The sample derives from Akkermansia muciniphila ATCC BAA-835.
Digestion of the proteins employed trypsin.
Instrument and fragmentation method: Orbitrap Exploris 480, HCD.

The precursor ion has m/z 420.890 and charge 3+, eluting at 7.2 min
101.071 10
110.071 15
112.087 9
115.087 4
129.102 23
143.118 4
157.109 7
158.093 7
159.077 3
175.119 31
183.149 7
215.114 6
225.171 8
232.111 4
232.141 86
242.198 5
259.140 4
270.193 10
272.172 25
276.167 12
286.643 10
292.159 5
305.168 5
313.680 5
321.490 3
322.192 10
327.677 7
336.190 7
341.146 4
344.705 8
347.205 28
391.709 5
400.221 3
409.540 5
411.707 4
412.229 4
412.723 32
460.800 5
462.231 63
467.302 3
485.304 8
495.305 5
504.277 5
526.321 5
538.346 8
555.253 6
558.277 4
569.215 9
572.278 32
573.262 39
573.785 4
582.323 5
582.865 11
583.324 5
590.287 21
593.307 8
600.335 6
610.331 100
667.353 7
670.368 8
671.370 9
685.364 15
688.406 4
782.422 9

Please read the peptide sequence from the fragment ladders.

The 3+ precursor ion, m/z 420.890, has neutral mass 1259.648 Da.

y fragments, read from the C-terminus, starting with one water and one proton (19.018):
y1 175.119: +156.101 = R
y2 276.167: +101.048 = T
y3 347.205: +71.038 = A
y4 462.231: +115.026 = D
y5 590.287: +128.056 = Q
Last y ion to MH+: 670.37 = unidentified residues

b ladder, read from the N-terminal end, beginning with a proton (1.007):
b(n) 485.304: +484.297 = unidentified residues
b(n) 600.335: +115.031 = D
b(n) 671.370: +71.035 = A

That gives [484.297 Da]DAQDATR; these steps do not settle the rest.

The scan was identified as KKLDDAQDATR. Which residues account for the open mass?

484.297 Da is KKLD, whose residues add up to 484.301.
Calculated mass 1259.647 Da; observed 1259.648 Da.

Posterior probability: 99%
Fragment assignments: 462.23 y_4, 573.26 y_5-NH3, 572.28 y_5-H2O, 175.12 y_1, 347.21 y_3, 129.10 b_2++, 590.29 y_5, 276.17 y_2, 101.07 imm. Q, 286.64 y_5-H2O++, 671.37 b_6, 112.09 imm. R-NH3, 485.30 b_4, 336.19 b_6++, 327.68 b_6-NH3++, 157.11 y_1-H2O, 158.09 y_1-NH3, 600.34 b_5, 391.71 b_7-NH3++, 292.16 b_5-NH3++, 582.32 b_5-H2O, 259.14 y_2-NH3, 400.22 b_7++, 467.30 b_4-H2O
Likely co-fragmented peptide: RIPQDGR, 2+, precursor 421.24. Ions: 232.14 y_2, 270.19 b_2, 495.31 b_4, 610.33 b_5, 667.35 b_6, 685.36 y_6